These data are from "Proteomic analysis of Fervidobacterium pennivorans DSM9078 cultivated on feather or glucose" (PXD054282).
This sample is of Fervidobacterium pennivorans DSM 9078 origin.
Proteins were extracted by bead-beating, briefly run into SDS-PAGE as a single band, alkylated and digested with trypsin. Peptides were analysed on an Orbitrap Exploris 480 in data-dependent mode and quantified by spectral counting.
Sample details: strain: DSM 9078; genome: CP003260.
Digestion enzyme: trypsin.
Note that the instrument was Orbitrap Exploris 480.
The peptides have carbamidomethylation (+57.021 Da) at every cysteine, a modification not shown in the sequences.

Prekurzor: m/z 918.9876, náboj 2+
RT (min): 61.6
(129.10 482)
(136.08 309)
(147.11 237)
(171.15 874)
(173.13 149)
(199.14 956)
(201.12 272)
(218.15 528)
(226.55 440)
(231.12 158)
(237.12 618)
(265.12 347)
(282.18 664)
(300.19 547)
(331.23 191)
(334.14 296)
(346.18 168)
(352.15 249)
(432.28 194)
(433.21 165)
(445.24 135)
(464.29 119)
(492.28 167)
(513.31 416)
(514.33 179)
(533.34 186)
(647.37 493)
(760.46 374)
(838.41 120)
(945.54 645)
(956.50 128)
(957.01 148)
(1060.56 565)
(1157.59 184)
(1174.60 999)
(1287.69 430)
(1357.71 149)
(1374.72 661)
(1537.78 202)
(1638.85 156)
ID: VVTYSLNDGQINTTIAK (confidence 99%)
Mods: none | Explained intensity: 82% | Cleavages seen: 13 of 16 | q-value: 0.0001 | Protein's organism: Fervidobacterium pennivorans | Order not fixed by the main ion series: G9-Q10, N12-T13
Peaks accounted for: y1 = 147.11, y2 = 218.15, y3 = 331.23, y4 = 432.28, y6 = 647.37, y7 = 760.46, y9 = 945.54, y10 = 1060.56, y11 = 1174.60, y12 = 1287.69, y13 = 1374.72, y14 = 1537.78, y15 = 1638.85, b2 = 199.14, b3 = 300.19, y1-H2O = 129.10, y2-NH3 = 201.12, y11-NH3 = 1157.59, y13-NH3 = 1357.71, b3-H2O = 282.18, b4-H2O = 445.24, a2 = 171.15, internal-TY-CO = 237.12, internal-TY = 265.12, internal-TYS-H2O = 334.14, internal-TYS = 352.15, immonium Y = 136.08